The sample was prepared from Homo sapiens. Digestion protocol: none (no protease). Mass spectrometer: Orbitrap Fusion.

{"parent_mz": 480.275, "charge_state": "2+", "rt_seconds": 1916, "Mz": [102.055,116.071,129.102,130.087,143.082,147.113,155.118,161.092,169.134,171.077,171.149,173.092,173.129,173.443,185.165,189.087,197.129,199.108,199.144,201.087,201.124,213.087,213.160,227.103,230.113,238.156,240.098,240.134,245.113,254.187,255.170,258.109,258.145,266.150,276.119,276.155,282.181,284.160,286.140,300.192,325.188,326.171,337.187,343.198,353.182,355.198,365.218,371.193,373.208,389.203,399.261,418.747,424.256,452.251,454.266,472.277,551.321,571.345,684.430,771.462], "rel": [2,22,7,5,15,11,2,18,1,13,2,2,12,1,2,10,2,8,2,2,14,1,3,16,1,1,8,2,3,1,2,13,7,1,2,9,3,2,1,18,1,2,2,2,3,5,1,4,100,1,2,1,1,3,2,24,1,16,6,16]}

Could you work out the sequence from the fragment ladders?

Taking the precursor at m/z 480.275 with its charge of 2+, we get a neutral mass of 958.535 Da.

y ladder, starting at 19.018 for water plus a proton, read from the C-terminus:
y1 147.113: +128.095 = K
y2 276.155: +129.042 = E
y3 373.208: +97.053 = P
y4 472.277: +99.069 = V
y5 571.345: +99.068 = V
y6 684.430: +113.085 = L/I
y7 771.462: +87.032 = S
Whole peptide (MH+) minus the last y ion: 188.08 = possibly G + M, or S + T

b ions: N-terminus first, starting mass one proton (1.007):
b2 189.087: +188.080 = possibly G + M, or S + T
b3 276.119: +87.032 = S
b4 389.203: +113.084 = L/I

Reading, N- to C-terminus: (188.080 Da)SLVVPEK (unresolved stretches are given as masses). Mass does not tell L from I, so L stands for either.

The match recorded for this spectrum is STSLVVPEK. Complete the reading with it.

Gap 188.080 -> ST (188.080)
Peptide mass: 958.534 Da (calculated).

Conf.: very high
Peak labels:
m/z 102.055: immonium E
m/z 129.102: y1-18
m/z 130.087: y1-17
m/z 147.113: y1
m/z 161.092: a2
m/z 169.134: int VP-28
m/z 171.077: b2-18
m/z 171.149: int VV-28
m/z 173.129: int SL-28
m/z 185.165: int LV-28
m/z 189.087: b2
m/z 197.129: int VP
m/z 199.108: int PE-28
m/z 199.144: int VV
m/z 201.124: int SL
m/z 213.160: int LV
m/z 227.103: int PE
m/z 258.109: b3-18
m/z 258.145: y2-18
m/z 276.119: b3
m/z 276.155: y2
m/z 282.181: int SLV-18
m/z 300.192: int SLV
m/z 326.171: int VPE
m/z 355.198: y3-18
m/z 371.193: b4-18
m/z 373.208: y3
m/z 389.203: b4
m/z 399.261: int SLVV
m/z 454.266: y4-18
m/z 472.277: y4
m/z 571.345: y5
m/z 684.430: y6
m/z 771.462: y7